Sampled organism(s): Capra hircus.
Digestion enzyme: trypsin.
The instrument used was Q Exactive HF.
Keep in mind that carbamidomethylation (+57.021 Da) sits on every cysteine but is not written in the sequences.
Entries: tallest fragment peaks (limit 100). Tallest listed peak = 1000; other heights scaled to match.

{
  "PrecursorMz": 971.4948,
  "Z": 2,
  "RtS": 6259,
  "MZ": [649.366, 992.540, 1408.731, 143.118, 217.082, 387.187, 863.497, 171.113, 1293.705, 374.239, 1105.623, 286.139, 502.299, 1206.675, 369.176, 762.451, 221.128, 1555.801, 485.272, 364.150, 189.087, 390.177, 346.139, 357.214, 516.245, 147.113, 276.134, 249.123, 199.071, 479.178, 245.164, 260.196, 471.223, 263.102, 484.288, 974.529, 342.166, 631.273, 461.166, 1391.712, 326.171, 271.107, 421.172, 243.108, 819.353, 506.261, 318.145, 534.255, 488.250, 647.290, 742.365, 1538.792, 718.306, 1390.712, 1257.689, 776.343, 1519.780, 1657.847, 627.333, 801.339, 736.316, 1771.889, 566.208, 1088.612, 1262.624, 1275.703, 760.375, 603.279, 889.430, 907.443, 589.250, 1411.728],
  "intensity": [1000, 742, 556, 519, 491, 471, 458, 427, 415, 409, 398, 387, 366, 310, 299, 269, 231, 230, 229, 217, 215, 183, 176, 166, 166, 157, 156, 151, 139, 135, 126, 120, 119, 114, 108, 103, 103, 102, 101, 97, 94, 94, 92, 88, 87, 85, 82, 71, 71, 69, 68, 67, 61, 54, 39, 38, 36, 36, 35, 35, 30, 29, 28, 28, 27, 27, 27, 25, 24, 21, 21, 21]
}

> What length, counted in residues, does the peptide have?
The peptide is 17 residues long.

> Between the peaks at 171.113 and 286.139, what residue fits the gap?
The gap is 115.026, which matches aspartate (D), residue mass 115.027.

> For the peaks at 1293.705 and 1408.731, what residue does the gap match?
Delta = 115.026; match: aspartate (D) (residue mass 115.027).

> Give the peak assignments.
y1 +K = 147.113 | y2 +L = 260.196 | y3 +N = 374.239 | y4 +Q = 502.299 | y5 +F = 649.366 | y6 +I = 762.451 | y7 +T = 863.497 | y8 +E = 992.540 | y9 +L = 1105.623 | y10 +T = 1206.675 | y11 +S = 1293.705 | y12 +D = 1408.731 | y13 +F = 1555.801 | y15 +DT = 1771.889 | b2 +GL = 171.113 | b3 +D = 286.139 | b4 +T = 387.187 | b5 +F = 534.255 | b7 +DS = 736.316 | y3-NH3 = 357.214 | y4-H2O = 484.288 | y4-NH3 = 485.272 | y8-H2O = 974.529 | y11-H2O = 1275.703 | y12-H2O = 1390.712 | y12-NH3 = 1391.712 | b4-H2O = 369.176 | b5-H2O = 516.245 | b6-H2O = 631.273 | b7-H2O = 718.306 | b8-H2O = 819.353 | a2 = 143.118 | a5 = 506.261 | int(ST) = 189.087 | int(DT-H2O) = 199.071 | int(DT) = 217.082 | int(TF-CO) = 221.128 | int(QN) = 243.108 | int(TF) = 249.123 | int(FD) = 263.102 | int(FQ) = 276.134 | int(DTF-H2O) = 346.139 | int(DTF) = 364.150 | int(FQN) = 390.177 | int(DTFD) = 479.178

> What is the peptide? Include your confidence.
GLDTFDSTLETIFQNLK 99%